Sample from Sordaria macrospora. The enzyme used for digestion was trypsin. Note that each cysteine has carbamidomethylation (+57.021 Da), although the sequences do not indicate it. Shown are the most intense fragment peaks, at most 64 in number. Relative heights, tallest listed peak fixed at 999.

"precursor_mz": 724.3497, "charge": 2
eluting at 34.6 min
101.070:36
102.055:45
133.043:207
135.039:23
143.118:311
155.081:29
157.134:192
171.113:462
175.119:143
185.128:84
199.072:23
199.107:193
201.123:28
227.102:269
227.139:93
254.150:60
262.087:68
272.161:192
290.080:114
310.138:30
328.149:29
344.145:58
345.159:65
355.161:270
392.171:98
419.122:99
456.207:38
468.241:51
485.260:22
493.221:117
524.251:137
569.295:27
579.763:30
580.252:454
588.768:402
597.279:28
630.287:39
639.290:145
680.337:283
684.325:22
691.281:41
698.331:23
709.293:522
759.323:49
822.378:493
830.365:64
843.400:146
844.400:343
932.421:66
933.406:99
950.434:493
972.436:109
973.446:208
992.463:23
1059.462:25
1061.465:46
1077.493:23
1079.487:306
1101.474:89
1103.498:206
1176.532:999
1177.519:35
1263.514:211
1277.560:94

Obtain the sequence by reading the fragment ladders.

The neutral mass of the precursor (m/z 724.3497, 2+) is 1446.685 Da.

We read the y series from the C-terminus, starting from water plus a proton (19.018):
y1 175.119: +156.101 = R
y3 392.171: +217.052 = a gap consistent with C(+57.02) + G
y4 493.221: +101.050 = T
y5 580.252: +87.031 = S
y6 709.293: +129.041 = E
y7 822.378: +113.085 = L/I
y8 950.434: +128.056 = Q
y9 1079.487: +129.053 = E
y10 1176.532: +97.045 = P
Gap from the last y ion to MH+: 271.16 = residues not identified by this step

b series, read from the N-terminus, beginning at a proton (1.007):
b2 171.113: +170.106 = a gap consistent with A + V, or G + L/I
b3 272.161: +101.048 = T

Together the steps give [170.106 Da]TPEQLEST[217.052 Da]R, with each open stretch written as its mass. Any L could be I.

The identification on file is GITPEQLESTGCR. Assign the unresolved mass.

170.106: GI, 170.106 by calculation
217.052: GC(cam), 217.052 by calculation
Calculated mass 1446.677 Da; observed 1446.685 Da.

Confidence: 99%
Fragment annotation: 101.070 Imm-Q; 102.055 Imm-E; 133.043 Imm-C(cam); 143.118 a2; 171.113 b2; 175.119 y1; 199.107 internal TP; 227.102 internal PE; 254.150 b3-H2O; 272.161 b3; 310.138 internal TPE-H2O; 328.149 internal TPE; 355.161 internal PEQ; 392.171 y3; 456.207 internal TPEQ; 493.221 y4; 579.763 y10-H2O++; 580.252 y5; 588.768 y10++; 630.287 y11-H2O++; 639.290 y11++; 691.281 y6-H2O; 709.293 y6; 822.378 y7; 932.421 y8-H2O; 933.406 y8-NH3; 950.434 y8; 1061.465 y9-H2O; 1079.487 y9; 1176.532 y10
Probable co-eluting peptide: ALCEEYGVGYER/2 at m/z 723.32, with 185.128 b2; 345.159 b3; 680.337 y6; 843.400 y7; 972.436 y8